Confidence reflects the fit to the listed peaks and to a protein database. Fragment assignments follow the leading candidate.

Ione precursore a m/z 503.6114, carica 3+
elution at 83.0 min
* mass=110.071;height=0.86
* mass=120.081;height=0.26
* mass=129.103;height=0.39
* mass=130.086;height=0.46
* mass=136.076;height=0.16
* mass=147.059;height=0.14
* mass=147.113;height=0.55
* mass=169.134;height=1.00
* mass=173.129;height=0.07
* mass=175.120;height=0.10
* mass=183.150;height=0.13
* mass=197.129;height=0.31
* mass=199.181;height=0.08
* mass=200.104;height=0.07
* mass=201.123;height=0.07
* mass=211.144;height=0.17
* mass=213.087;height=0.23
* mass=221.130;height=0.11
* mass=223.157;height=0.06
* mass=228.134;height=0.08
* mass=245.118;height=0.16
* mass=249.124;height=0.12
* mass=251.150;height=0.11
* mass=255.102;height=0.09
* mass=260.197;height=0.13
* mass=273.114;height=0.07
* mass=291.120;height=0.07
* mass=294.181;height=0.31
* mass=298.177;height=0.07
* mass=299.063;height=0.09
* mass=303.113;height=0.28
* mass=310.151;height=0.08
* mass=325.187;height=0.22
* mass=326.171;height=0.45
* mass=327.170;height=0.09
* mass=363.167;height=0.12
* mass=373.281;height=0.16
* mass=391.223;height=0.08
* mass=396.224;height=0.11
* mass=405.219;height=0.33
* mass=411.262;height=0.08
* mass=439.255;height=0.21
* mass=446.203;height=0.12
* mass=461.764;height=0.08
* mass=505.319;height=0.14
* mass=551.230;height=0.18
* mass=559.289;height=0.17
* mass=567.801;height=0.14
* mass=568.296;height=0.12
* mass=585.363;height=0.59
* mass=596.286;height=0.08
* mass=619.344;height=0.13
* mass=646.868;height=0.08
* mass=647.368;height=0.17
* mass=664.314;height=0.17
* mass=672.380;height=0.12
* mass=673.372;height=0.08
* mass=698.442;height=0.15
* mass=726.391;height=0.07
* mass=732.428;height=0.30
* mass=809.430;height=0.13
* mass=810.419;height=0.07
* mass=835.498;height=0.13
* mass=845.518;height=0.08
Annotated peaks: 120.081 Imm-F | 129.103 y(1)-18 | 130.086 y(1)-17 | 147.113 y(1) | 221.130 a(2) | 249.124 b(2) | 294.181 y(2) | 326.171 int(LDP) | 439.255 int(ILDP) | 551.230 b(4) | 619.344 y(5) | 664.314 b(5) | 732.428 y(6) | 845.518 y(7)
Rank 1: TFC(pam)QLILDPIFK, 0.99
Formula: C72H113N15O18S; Error: +1.0 ppm; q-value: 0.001; Source protein: Elongation factor 2 (EEF2, Q3SYU2); Protein positions: 288-299; Species: Bos taurus; Residues the ladder does not order: T1-F2, C3-Q4, D8-I10

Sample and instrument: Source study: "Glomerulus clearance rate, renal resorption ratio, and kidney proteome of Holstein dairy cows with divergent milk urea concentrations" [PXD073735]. Organism: Bos taurus. Digestion of the proteins employed trypsin. Instrument of acquisition: Q Exactive HF.